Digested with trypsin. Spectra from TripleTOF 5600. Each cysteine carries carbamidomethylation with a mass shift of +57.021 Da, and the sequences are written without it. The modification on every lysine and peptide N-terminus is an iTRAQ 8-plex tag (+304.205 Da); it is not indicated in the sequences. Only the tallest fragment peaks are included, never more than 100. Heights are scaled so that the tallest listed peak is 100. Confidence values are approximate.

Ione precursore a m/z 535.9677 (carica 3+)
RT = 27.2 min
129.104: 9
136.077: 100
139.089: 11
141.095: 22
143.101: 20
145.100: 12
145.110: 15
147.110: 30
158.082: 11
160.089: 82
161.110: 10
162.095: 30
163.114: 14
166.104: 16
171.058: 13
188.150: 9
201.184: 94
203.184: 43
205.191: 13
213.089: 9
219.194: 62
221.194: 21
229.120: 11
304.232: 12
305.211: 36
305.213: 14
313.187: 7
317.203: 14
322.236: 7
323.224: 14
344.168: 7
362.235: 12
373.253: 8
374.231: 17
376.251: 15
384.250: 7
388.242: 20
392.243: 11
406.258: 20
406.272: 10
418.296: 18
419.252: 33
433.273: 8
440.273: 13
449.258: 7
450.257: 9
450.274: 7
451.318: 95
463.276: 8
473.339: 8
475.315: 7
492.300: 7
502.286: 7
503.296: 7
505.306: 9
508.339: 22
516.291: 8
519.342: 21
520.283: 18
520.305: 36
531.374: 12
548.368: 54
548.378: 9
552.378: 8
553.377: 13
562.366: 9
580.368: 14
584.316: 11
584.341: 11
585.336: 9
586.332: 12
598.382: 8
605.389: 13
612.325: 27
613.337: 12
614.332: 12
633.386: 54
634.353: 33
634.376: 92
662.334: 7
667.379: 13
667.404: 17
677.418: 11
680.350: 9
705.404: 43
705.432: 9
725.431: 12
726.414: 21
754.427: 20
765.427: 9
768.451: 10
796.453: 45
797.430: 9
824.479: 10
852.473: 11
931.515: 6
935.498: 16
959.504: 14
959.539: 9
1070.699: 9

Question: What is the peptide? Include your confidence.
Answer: TLDAFSSEK
Conf.: secure, 99%

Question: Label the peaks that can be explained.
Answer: 451.318 y1 | 634.376 b3 | 705.404 b4 | 519.342 b2 | 406.258 b1 | 754.427 y4 | 667.404 y3 | 580.368 y2 | 305.213 intact tag | 852.473 b5 | 824.479 a5

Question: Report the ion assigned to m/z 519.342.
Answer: Assignment for m/z 519.342: b2, i.e. the first 2 residues (TL), charge 1+.

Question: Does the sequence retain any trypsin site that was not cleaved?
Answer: Missed sites: 0.

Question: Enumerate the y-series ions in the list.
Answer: y1, y2, y3 and y4.

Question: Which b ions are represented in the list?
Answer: b1, b2, b3, b4 and b5.